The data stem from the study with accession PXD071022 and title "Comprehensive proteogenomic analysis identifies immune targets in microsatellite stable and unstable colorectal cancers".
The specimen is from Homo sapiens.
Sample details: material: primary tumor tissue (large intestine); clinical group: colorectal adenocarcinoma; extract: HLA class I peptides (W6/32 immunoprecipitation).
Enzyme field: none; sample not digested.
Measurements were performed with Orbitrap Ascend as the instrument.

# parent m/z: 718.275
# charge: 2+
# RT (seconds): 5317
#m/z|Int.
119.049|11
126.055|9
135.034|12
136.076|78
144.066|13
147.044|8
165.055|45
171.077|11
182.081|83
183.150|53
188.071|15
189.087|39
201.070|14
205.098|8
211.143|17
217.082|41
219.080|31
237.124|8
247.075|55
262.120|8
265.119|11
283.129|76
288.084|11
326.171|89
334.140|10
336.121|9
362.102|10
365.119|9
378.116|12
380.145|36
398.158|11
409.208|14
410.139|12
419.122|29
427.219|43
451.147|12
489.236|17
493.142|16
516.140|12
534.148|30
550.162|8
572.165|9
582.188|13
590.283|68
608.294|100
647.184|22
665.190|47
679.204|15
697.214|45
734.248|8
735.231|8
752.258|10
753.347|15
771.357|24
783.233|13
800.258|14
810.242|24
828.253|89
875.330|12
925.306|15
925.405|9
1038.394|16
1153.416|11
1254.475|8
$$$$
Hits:
  MDMDGDYPIDTY (secure)
PTMs: none; Molecular formula: C61H86N12O24S2; Calculated mass: 1434.5319 Da; Explained intensity: 76%; Cleavages seen: 10 of 11; Precursor neutral mass: 1434.535 Da
Ions assigned:
- 136.076: Imm-Y
- 182.081: y1
- 183.150: int. PI-CO
- 189.087: int. DT-CO
- 211.143: int. PI
- 217.082: int. DT
- 219.080: a2
- 247.075: b2
- 265.119: y2-H2O
- 283.129: y2
- 288.084: int. DGD
- 326.171: int. PID
- 336.121: int. GDY
- 362.102: int. DMD
- 378.116: b3
- 380.145: y3-H2O
- 398.158: y3
- 419.122: int. DMDG
- 427.219: int. PIDT
- 451.147: int. DGDY
- 489.236: int. DYPI
- 493.142: b4
- 550.162: b5
- 590.283: y5-H2O
- 608.294: y5
- 647.184: b6-H2O
- 665.190: b6
- 753.347: y6-H2O
- 771.357: y6
- 800.258: a7
- 810.242: b7-H2O
- 828.253: b7
- 925.306: b8
- 1038.394: b9
- 1153.416: b10
- 1254.475: b11